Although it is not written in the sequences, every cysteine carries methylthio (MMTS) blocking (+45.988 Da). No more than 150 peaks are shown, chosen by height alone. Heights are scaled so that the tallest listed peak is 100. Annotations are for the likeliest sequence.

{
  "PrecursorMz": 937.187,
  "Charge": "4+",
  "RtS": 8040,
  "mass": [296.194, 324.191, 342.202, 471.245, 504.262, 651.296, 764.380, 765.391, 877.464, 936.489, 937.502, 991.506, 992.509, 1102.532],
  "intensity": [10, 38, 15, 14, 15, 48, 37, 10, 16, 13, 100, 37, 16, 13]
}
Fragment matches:
504.262 y4
651.296 y5 +M(ox)
764.380 y6 +L
877.464 y7 +L
991.506 y8 +N
342.202 b3 +EVI
471.245 b4 +E
1102.532 y9-NH3
324.191 b3-H2O
992.509 y8 iso1
Putative IDs:
1) EVIEPYGFYAHAGHSYSSTSINDTQNLLM(ox)EEVK (weak)

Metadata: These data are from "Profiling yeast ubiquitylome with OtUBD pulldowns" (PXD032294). Biological source: Saccharomyces cerevisiae. Sample details: material: whole cell lysate, affinity pulldown eluate; medium: YPD; time: mid-exponential phase. The digest was prepared with trypsin. Acquisition instrument: Q Exactive.